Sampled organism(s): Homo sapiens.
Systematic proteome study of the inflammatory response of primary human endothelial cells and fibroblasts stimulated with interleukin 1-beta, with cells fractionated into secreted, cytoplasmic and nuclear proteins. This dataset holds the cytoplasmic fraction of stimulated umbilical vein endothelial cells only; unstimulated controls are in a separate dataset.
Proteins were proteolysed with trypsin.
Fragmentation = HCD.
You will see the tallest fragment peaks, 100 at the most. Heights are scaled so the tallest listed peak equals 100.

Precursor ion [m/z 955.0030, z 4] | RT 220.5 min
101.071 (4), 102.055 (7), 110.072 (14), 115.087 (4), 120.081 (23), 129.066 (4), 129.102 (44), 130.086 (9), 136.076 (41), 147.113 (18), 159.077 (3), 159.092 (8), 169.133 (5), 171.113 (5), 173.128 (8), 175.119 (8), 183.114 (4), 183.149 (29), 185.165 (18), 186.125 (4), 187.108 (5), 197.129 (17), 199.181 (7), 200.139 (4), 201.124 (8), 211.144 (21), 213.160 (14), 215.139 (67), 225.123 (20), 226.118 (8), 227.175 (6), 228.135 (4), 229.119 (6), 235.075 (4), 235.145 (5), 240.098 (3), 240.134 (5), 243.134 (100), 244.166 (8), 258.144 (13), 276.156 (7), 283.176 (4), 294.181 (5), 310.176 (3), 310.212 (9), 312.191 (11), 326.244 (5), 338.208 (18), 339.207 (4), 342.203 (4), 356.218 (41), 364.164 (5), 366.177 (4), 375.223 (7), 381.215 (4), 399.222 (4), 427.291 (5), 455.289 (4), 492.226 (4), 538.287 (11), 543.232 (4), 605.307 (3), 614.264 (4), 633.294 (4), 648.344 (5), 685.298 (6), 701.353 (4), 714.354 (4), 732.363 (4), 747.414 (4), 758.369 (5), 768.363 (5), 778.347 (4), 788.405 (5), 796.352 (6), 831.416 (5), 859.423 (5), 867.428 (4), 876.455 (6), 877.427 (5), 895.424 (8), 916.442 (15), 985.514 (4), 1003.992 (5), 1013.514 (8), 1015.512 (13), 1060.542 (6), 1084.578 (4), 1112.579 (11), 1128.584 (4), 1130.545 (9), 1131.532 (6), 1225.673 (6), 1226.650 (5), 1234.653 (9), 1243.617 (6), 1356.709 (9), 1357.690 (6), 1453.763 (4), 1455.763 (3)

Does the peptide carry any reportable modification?
Yes, the peptide carries oxidation on M10.

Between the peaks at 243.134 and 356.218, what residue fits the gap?
A residue mass of 113.084, that of leucine or isoleucine (L/I), matches the observed gap of 113.084.

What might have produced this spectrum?
ELLVPLTSSM(ox)YVPGKLHDVEHVLIDVGTGYYVEK
Estimated confidence: 99%

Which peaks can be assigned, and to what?
102.055 (a1); 110.072 (H immonium); 129.102 (y1-H2O); 130.086 (y1-NH3); 136.076 (Y immonium); 147.113 (y1); 159.077 (internal-GT); 169.133 (internal-VP-CO); 183.149 (internal-PL-CO); 185.165 (internal-LV-CO); 186.125 (internal-GK); 197.129 (internal-VP); 199.181 (internal-LL-CO); 201.124 (internal-VE-CO); 211.144 (internal-PL); 213.160 (internal-LV); 215.139 (a2); 225.123 (b2-H2O); 227.175 (internal-LL); 229.119 (internal-VE); 235.075 (internal-SM(ox)); 243.134 (b2); 258.144 (y2-H2O); 276.156 (y2); 283.176 (internal-PGK); 294.181 (internal-PLT-H2O); 310.212 (internal-LVP); 312.191 (internal-PLT); 326.244 (internal-LLV); 338.208 (b3-H2O); 342.203 (internal-LID); 356.218 (b3); 366.177 (internal-LHD); 375.223 (y3); 399.222 (internal-PLTS); 427.291 (a4); 455.289 (b4); 538.287 (y4); 633.294 (internal-PLTSSM(ox)); 648.344 (internal-PGKLHD); 701.353 (y5); 758.369 (y6); 788.405 (y14-NH3++); 859.423 (y7); 916.442 (y8); 1015.512 (y9); 1130.545 (y10); 1234.653 (y22++); 1243.617 (y11); 1356.709 (y12); 1455.763 (y13)